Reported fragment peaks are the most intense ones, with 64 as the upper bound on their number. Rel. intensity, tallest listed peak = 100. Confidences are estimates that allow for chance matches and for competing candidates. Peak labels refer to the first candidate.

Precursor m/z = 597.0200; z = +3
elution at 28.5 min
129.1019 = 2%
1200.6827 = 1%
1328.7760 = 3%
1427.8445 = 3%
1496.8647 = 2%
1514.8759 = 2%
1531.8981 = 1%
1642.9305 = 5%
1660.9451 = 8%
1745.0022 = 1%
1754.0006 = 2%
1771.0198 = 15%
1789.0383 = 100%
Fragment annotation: 1200.6827 = b11+, 1328.7760 = b12+ +K, 1427.8445 = b13+ +V, 1514.8759 = b14+ +S, 1642.9305 = b15+ +Q, 129.1019 = y1-H2O+, 1496.8647 = b14-H2O+, 1789.0383 = precursor+
Putative IDs:
* GPRTFRAITVTKVSQK | 90%
Mods: none
Error: +0.7 ppm
Matched intensity: 81%
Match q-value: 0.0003

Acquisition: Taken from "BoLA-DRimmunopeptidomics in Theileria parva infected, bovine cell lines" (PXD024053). Source organism: Bos taurus. Enzyme field: none; sample not digested.